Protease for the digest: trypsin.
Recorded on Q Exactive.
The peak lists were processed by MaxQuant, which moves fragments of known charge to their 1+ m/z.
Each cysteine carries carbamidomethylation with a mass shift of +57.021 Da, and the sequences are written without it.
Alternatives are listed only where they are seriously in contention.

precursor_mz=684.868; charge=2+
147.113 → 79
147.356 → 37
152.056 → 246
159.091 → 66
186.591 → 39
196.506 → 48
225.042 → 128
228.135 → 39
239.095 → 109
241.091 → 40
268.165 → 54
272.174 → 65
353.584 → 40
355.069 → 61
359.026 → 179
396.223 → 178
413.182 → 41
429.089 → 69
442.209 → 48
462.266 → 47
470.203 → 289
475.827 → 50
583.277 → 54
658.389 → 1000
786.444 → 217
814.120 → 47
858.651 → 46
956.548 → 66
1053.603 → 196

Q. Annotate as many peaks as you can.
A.
mz,ion
462.266,y4
658.389,y6 +PV
786.444,y7 +Q
956.548,y9 +GL
1053.603,y10 +P
413.182,b4
470.203,b5 +G
442.209,a5
268.165,internal-PGL
396.223,internal-PGLQ

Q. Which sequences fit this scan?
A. (-17.03)-QGFPGLQPVSLSR (very strong, 99%)

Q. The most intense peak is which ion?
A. That peak, m/z 658.389, is y6: the last 6 residues (PVSLSR), charge 1+.

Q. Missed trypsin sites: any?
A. It has none.

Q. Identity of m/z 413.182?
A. The ion observed at m/z 413.182 is b4. It represents the first 4 residues (QGFP), charge 1+.

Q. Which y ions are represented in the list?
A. y4, y6, y7, y9 and y10.